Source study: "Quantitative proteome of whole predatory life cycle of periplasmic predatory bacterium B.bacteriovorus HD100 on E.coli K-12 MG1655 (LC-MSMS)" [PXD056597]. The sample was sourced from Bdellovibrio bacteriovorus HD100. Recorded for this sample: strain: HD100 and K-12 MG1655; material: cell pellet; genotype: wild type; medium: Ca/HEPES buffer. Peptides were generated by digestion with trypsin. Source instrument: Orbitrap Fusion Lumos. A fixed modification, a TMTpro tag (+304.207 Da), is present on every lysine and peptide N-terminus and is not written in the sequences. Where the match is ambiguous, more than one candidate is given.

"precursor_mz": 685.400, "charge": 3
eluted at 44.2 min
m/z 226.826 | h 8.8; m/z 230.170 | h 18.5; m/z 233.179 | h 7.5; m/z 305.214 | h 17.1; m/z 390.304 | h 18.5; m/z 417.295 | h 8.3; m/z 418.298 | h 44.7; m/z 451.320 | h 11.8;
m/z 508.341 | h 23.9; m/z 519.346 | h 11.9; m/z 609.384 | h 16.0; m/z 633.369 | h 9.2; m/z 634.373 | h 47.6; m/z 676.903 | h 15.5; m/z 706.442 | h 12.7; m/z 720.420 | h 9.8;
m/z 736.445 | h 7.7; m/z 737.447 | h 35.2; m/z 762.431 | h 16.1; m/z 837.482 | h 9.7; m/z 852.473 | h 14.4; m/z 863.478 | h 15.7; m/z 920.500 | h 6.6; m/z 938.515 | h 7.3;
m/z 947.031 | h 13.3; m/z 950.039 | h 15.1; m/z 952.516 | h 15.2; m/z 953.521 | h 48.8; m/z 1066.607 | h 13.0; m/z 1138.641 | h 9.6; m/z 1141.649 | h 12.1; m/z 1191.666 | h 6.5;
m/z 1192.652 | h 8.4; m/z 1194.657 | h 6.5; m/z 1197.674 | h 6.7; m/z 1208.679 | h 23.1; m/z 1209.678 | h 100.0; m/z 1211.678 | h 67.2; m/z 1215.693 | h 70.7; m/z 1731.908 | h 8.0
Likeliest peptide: HEKVDMPASK
How sure: very likely
Alternative assignments: none close
Chemical formula: C72[13C]21H155N17[15N]6O25S; Calculated mass: 2053.1812 Da; Explained intensity: 10%; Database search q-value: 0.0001; Protein: Small ribosomal subunit protein uS8 (rpsH, Q6MJ26); Protein's organism: Bdellovibrio bacteriovorus; Precursor neutral mass: 2053.178 Da
Annotated peaks: [(451.320, "y1"), (609.384, "y3"), (706.442, "y4"), (837.482, "y5"), (952.516, "y6"), (305.214, "whole tag")]